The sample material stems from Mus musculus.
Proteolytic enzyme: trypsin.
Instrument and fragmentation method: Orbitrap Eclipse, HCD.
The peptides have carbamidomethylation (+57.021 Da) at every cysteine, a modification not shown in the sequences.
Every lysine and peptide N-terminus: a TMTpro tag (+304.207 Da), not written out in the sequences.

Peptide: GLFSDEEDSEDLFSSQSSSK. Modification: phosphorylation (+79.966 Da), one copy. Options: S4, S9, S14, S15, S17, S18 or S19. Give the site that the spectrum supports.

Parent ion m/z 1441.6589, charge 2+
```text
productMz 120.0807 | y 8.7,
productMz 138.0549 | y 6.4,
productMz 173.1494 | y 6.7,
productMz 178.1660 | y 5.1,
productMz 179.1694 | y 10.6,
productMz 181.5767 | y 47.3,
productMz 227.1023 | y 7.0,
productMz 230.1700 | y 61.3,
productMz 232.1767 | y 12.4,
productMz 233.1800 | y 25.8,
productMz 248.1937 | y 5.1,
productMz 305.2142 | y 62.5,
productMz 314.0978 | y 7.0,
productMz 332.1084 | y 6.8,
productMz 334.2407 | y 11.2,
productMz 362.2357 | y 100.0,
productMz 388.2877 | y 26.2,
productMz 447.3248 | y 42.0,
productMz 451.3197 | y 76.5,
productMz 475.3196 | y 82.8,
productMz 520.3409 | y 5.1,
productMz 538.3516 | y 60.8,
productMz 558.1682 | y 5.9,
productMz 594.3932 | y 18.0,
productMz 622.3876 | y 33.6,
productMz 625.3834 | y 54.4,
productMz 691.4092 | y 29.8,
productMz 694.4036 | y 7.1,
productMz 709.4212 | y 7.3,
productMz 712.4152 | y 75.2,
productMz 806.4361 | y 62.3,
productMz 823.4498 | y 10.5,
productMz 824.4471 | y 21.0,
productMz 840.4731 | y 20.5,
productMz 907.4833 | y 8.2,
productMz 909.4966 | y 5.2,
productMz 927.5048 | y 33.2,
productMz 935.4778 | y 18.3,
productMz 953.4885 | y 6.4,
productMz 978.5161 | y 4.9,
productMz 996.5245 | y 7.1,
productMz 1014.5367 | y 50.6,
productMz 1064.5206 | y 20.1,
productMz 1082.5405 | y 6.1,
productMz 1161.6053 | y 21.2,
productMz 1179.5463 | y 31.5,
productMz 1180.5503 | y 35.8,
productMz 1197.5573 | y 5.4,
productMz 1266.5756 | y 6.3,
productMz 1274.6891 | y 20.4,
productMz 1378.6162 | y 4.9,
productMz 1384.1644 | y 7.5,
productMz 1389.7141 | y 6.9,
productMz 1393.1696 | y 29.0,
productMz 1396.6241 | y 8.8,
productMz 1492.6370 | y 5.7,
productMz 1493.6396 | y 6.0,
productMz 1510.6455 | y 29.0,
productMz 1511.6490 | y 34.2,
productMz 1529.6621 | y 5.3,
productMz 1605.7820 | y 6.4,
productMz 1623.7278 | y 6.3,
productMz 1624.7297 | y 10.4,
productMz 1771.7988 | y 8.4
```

S9 fits b4 at 709.4212, b5 at 824.4471 and b6 at 953.4885; the alternative, S4, fails to. y7 at 1014.5367, y8 at 1161.6053 and y9 at 1274.6891: consistent with S9, not with S14. Placement on S9 fits y6 at 927.5048, y7 at 1014.5367 and y8 at 1161.6053; placement on S15 does not. The peptide is GLFSDEEDS[Phospho]EDLFSSQSSSK; the site is S9.

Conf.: 0.95
Ions assigned:
120.0807  immonium F
305.2142  cleaved tag
314.0978  internal-SDE-H2O
332.1084  internal-SDE
334.2407  a1
362.2357  b1
447.3248  a2
451.3197  y1
475.3196  b2
520.3409  y2-H2O
538.3516  y2
594.3932  a3
622.3876  b3
625.3834  y3
691.4092  b4-H2O
694.4036  y4-H2O
709.4212  b4
712.4152  y4
806.4361  b5-H2O
823.4498  y5-NH3
824.4471  b5
840.4731  y5
909.4966  y6-H2O
927.5048  y6
935.4778  b6-H2O
953.4885  b6
996.5245  y7-H2O
1014.5367  y7
1064.5206  b7-H2O
1082.5405  b7
1161.6053  y8
1179.5463  b8-H2O
1180.5503  b8-H2O iso1
1197.5573  b8
1266.5756  b9-H3PO4
1274.6891  y9
1389.7141  y10
1510.6455  b11-H3PO4
1511.6490  b11-H3PO4 iso1
1623.7278  b12-H3PO4
1624.7297  b12-H3PO4 iso1